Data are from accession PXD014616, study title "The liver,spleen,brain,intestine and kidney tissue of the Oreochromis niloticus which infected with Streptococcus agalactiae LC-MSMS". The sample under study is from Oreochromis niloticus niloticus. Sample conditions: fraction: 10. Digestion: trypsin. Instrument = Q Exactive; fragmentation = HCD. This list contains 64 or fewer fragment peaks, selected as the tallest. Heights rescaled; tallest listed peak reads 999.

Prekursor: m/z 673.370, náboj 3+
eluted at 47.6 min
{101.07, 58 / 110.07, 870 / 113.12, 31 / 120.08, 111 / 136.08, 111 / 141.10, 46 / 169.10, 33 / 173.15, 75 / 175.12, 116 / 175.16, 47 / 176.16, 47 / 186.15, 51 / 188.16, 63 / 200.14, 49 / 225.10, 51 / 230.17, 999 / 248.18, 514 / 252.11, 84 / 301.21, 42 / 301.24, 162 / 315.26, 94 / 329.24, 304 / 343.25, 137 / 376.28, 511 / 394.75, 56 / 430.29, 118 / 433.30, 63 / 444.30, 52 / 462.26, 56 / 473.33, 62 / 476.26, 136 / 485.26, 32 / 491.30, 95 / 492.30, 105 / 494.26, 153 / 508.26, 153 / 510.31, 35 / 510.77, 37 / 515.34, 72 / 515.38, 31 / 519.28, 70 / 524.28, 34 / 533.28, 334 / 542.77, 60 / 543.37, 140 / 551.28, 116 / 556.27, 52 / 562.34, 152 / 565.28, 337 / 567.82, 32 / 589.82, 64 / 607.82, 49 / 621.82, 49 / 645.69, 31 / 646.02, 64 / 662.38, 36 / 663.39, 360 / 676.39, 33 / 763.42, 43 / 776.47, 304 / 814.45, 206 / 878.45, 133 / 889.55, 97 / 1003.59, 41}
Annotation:
- 376.28: y(1) +K(tmt)
- 491.30: y(2) +D
- 562.34: y(3) +A
- 663.39: y(4) +T
- 776.47: y(5) +L
- 889.55: y(6) +I
- 1003.59: y(7) +N
- 343.25: b(1) +(tmt)-I
- 444.30: b(2) +T
- 515.34: b(3) +A
- 662.38: b(4) +M(ox)
- 763.42: b(5) +T
- 878.45: b(6) +D
- 508.26: b(7)(2+) +H
- 565.28: b(8)(2+) +N
- 621.82: b(9)(2+) +I
- 814.45: b(6)-CH4SO
- 556.27: b(8)-H2O(2+)
- 315.26: a(1)
- 252.11: int(HN)
- 110.07: Imm-H
- 230.17: intact tag
Call: (tmt)-ITAM(ox)TDHNILTADK(tmt) (secure, 99%)
Modified residues: a TMT 6/10/11-plex tag on the N-terminus, oxidation on M4 and a TMT 6/10/11-plex tag on K14
Explained intensity: 56%
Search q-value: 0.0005
Precursor neutral mass: 2017.088 Da
Stretches of unproven order: none